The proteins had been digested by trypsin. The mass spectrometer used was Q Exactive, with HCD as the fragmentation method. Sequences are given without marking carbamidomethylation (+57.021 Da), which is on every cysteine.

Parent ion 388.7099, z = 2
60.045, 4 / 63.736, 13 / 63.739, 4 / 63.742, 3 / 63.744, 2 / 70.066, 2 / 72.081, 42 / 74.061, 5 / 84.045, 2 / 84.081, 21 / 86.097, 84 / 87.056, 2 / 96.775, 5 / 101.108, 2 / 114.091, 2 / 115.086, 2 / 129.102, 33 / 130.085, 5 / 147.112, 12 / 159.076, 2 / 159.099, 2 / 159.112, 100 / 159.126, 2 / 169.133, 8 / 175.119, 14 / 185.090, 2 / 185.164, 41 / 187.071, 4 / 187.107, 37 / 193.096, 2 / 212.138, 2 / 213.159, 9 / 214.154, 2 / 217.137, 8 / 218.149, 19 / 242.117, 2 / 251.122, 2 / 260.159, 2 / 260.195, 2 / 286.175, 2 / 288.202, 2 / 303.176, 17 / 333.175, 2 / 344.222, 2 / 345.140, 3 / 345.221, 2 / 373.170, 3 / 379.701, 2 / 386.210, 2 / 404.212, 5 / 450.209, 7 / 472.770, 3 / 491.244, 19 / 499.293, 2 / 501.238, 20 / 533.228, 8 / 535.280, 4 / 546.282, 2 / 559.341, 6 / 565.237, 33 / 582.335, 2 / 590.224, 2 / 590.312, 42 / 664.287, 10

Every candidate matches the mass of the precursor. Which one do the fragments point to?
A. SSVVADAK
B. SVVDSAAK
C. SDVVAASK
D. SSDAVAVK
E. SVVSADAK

Candidate E: SVVSADAK. A count of matched b and y ions gives 4 for A, 6 for B, 1 for C, 1 for D and 8 for E.

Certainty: secure, 99%
Ion assignments:
mz,ion
60.045,a1+
72.081,V immonium
84.081,K-NH3 immonium
101.108,K immonium
129.102,y1-H2O+
130.085,y1-NH3+
147.112,y1+
159.076,int. SA
159.112,a2+
187.071,int. AD
187.107,b2+
218.149,y2+
286.175,b3+
333.175,y3+
345.140,int. SADA
373.170,int. VSAD
379.701,precursor-H2O++
404.212,y4+
491.244,y5+
590.312,y6+